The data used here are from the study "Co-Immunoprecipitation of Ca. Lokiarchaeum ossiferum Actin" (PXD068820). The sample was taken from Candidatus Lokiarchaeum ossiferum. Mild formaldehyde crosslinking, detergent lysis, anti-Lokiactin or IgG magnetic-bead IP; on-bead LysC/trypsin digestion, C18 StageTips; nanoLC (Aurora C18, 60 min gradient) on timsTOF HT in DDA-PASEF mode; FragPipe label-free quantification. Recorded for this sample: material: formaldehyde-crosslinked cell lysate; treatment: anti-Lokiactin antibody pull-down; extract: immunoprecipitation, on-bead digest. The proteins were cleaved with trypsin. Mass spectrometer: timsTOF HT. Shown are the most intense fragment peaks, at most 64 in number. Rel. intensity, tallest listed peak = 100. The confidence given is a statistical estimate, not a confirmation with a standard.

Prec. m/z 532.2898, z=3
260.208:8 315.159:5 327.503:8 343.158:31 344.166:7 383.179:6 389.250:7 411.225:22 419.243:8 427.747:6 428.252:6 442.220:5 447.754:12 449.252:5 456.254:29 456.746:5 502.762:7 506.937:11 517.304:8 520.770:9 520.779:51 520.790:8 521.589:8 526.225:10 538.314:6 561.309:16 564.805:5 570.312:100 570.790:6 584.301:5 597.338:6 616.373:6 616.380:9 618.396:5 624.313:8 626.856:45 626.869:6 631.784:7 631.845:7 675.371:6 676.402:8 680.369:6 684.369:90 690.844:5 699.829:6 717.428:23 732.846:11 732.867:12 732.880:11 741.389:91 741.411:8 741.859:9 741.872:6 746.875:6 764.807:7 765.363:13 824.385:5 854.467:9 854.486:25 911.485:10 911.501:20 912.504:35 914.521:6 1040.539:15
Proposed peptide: INDIVEGHTVQITR
Estimated confidence: 0.99
Elemental formula: C68H115N21O23
Calculated monoisotopic mass: 1593.8475 Da
Precursor error: +0.1 ppm
Intensity explained: 61%
Bonds covered: 9 of 13
Source protein: Replication factor A (NEF87_002666, A0ABY6HUW6)
Species: Candidatus Lokiarchaeum
Residues the ladder does not order: I1-D3, I12-R14
Annotated peaks: b3 (343.158), y3 (389.250), y7²⁺ (427.747), a4 (428.252), b4 (456.254), y4 (517.304), y9²⁺ (520.779), y10-H2O²⁺ (561.309), y10²⁺ (570.312), y5 (616.380), y11²⁺ (626.856), y12-H2O²⁺ (675.371), b6 (684.369), y6 (717.428), y13-NH3²⁺ (732.880), b7 (741.389), y7 (854.486), y8 (911.501), y9 (1040.539)